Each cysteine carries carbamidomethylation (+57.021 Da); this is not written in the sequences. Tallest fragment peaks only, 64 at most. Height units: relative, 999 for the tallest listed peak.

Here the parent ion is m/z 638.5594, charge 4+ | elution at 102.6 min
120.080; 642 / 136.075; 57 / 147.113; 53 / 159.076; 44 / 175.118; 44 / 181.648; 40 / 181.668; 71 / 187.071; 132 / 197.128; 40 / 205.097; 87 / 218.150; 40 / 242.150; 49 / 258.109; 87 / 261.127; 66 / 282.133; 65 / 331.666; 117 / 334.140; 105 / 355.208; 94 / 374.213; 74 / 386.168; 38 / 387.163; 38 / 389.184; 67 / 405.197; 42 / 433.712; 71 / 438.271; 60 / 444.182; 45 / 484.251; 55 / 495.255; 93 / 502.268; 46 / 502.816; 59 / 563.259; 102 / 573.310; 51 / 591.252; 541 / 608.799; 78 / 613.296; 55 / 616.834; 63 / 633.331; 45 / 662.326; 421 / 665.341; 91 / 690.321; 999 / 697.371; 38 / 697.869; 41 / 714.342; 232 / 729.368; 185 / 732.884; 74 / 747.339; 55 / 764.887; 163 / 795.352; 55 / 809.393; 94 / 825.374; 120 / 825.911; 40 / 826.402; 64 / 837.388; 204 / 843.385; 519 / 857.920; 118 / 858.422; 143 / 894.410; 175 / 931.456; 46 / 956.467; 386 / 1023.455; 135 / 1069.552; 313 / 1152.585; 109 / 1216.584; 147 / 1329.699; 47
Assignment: DRDGFVFGEAGALM[+15.9949]LIETEEHAK
Conf.: very high, 99%
PTMs: oxidation on M14
Monoisotopic mass: 2550.2061 Da
Intensity explained: 85%
Bond coverage: 19 of 22
Neutral mass: 2550.208 Da
Fragment ions:
mz,ion
120.08,immonium F
147.11,y1
159.08,internal-GE-CO
187.07,internal-GE
205.10,internal-GF
218.15,y2
242.15,internal-GAL
258.11,internal-GEA
261.13,internal-LM[+15.9949]
334.14,internal-FGE
355.21,y3
374.21,internal-LM[+15.9949]L
387.16,b3
389.18,internal-GALM[+15.9949]
444.18,b4
484.25,y4
563.26,a5
591.25,b5
608.80,y10^2
613.30,y5
662.33,a6
665.34,y11^2
690.32,b6
697.37,y13-CH4SO^2
697.87,y13-CH4SO^2 M+1
714.34,y6
729.37,y13^2
732.88,y14-CH4SO^2
764.89,y14^2
809.39,a7
825.37,y7-H2O
837.39,b7
843.39,y7
857.92,y16^2
858.42,y16^2 M+1
894.41,b8
931.46,y17^2
956.47,y8
1023.46,b9
1069.55,y9
1152.59,y10-CH4SO
1216.58,y10

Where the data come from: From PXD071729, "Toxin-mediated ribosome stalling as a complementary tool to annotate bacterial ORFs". Species of origin: Mycobacterium tuberculosis H37Rv. Enzyme: trypsin. The instrument used was Orbitrap Eclipse.